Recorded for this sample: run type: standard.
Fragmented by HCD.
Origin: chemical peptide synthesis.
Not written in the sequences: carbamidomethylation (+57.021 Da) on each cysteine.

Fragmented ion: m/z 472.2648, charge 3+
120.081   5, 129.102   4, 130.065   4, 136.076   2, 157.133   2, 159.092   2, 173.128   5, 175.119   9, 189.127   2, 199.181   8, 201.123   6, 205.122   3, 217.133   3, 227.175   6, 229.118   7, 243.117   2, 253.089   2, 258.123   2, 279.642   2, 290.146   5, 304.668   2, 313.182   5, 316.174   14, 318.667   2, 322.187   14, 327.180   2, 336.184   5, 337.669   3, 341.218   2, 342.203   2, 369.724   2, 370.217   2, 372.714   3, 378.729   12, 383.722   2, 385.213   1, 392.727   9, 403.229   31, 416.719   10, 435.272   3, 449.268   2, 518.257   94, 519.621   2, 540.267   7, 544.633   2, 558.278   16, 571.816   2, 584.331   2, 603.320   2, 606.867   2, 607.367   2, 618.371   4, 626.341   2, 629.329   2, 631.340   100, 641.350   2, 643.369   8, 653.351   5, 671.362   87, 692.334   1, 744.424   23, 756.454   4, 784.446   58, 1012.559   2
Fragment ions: y1 = 175.119; y2 = 290.146; y3 = 403.229; y4 = 518.257; y5 = 631.340; y5(2+) = 316.174; y6 = 744.424; y6(2+) = 372.714; b5 = 558.278; b5(2+) = 279.642; b6 = 671.362; b6(2+) = 336.184; b7 = 784.446; b7(2+) = 392.727; b8(2+) = 449.268; b9 = 1012.559; b5-18 = 540.267; b6-18 = 653.351; b6-18(2+) = 327.180; b7-18(2+) = 383.722; a6 = 643.369; a7 = 756.454; int SL-28 = 173.128; int LL-28 = 199.181; int SL = 201.123; int LL = 227.175; int LD = 229.118; int AW = 258.123; int LLD = 342.203; W immonium = 159.092
Proposed peptide: GRAWSLLLDIDR - 0.99
Mass error: -0.2 ppm
Observed mass: 1413.773 Da